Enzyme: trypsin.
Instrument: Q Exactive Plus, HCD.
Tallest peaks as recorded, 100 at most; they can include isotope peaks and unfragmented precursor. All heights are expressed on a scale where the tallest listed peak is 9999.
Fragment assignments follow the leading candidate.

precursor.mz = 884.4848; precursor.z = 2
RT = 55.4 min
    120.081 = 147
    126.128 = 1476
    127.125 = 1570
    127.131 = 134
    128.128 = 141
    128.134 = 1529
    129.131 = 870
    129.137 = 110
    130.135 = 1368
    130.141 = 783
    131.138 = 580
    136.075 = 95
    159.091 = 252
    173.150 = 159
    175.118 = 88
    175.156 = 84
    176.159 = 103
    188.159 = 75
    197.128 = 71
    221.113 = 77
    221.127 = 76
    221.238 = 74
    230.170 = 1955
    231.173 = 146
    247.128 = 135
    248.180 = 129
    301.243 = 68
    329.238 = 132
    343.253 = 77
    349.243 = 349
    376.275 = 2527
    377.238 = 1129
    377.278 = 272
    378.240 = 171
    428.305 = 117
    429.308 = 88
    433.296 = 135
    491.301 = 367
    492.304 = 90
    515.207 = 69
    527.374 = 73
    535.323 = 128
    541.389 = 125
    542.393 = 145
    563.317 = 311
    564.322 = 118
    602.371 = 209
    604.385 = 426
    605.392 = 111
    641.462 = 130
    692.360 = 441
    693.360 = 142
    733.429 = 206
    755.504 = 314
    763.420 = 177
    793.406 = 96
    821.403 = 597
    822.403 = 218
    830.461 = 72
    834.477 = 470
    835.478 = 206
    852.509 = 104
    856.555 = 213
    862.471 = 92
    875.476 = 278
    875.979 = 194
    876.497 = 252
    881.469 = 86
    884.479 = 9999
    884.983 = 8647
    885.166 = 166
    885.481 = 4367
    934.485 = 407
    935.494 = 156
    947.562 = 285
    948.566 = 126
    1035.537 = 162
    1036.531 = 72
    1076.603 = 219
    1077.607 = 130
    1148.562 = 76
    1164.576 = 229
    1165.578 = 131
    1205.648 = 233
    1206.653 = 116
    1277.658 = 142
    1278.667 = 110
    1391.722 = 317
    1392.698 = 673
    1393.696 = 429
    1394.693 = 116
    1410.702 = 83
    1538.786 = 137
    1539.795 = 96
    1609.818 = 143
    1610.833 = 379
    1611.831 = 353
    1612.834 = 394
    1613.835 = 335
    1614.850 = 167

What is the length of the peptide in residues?
It contains 10 residues.

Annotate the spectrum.
y1+: 376.28
y2+: 491.30
y3+: 604.39
y4+: 733.43
y5+: 834.48
y6+: 947.56
y7+: 1076.60
y8+: 1205.65
y9+: 1391.72
b1+: 377.24
b2+: 563.32
b3+: 692.36
b4+: 821.40
b5+: 934.49
b6+: 1035.54
b7+: 1164.58
b8+: 1277.66
b9+: 1392.70
a1+: 349.24
a2+: 535.32
a4+: 793.41
parent-H2O++: 875.48
parent++: 884.48
immonium F: 120.08
immonium W: 159.09
intact tag: 230.17
reporter: 126.13
reporter: 127.13
reporter: 127.13
reporter: 128.13
reporter: 128.13
reporter: 129.13
reporter: 129.14
reporter: 130.14
reporter: 130.14
reporter: 131.14
intact tag isotope: 231.17
y1+ isotope: 377.28
b1+ isotope: 378.24
y2+ isotope: 492.30
b2+ isotope: 564.32
y3+ isotope: 605.39
b3+ isotope: 693.36
b4+ isotope: 822.40
y5+ isotope: 835.48
parent-H2O++ isotope: 875.98
parent++ isotope: 884.98
parent++ 2nd isotope: 885.48
b5+ isotope: 935.49
y6+ isotope: 948.57
y7+ isotope: 1077.61
b7+ isotope: 1165.58
y8+ isotope: 1206.65
b8+ isotope: 1278.67
b9+ isotope: 1393.70
b9+ 2nd isotope: 1394.69

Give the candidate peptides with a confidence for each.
{"[TMT6plex]-FWEEITELDK[TMT6plex]": "almost certain"}

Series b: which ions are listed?
b1, b2, b3, b4, b5, b6, b7, b8 and b9.

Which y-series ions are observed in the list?
y1, y2, y3, y4, y5, y6, y7, y8 and y9.

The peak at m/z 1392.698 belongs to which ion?
Identity of m/z 1392.698: b9+ - the first 9 residues (FWEEITELD), charge 1+.